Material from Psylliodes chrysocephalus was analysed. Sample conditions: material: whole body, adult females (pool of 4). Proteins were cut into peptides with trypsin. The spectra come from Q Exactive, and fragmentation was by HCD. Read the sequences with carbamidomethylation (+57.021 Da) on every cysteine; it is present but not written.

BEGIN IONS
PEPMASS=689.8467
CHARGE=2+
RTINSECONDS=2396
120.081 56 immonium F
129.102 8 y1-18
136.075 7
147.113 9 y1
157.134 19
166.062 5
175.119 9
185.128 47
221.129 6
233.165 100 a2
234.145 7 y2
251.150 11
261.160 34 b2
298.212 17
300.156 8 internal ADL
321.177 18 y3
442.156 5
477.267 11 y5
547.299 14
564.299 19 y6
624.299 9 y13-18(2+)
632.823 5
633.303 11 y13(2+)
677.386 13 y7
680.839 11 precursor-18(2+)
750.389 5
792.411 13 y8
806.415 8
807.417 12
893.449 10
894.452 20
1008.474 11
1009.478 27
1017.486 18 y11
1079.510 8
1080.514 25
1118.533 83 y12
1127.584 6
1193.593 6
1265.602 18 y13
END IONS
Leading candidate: IFTN[-17.0265]GADLSGVSSK
Reliability: 70%
Lower-ranked matches: none of these (prob. 30%)